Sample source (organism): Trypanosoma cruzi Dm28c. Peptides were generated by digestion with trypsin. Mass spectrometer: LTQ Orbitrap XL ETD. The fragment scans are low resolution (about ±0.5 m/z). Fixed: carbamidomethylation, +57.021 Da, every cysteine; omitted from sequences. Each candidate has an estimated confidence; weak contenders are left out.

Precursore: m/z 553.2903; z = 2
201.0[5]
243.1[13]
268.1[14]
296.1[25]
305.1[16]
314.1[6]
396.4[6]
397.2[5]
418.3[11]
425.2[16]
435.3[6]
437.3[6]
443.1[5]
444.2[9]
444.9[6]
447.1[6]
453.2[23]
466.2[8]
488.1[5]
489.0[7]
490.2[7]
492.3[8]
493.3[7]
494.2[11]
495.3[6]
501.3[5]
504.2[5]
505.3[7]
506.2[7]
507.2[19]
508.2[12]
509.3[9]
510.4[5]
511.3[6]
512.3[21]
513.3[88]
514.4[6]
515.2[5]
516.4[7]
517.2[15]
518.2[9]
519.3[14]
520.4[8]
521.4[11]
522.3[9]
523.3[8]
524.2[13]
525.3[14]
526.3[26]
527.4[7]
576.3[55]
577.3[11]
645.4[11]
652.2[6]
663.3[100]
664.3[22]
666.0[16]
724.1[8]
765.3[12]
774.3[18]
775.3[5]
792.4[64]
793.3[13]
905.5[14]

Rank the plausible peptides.
EAIESGTLSAK 0.99

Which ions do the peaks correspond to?
305.1 y3 | 418.3 y4 | 519.3 y5 | 576.3 y6 | 663.3 y7 | 792.4 y8 | 905.5 y9 | 453.2 y9++ | 314.1 b3 | 443.1 b4 | 501.3 y5-H2O | 774.3 y8-H2O | 296.1 b3-H2O | 425.2 b4-H2O | 512.3 b5-H2O | 577.3 y6 isotope | 664.3 y7 isotope | 793.3 y8 isotope

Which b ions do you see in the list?
b3 and b4.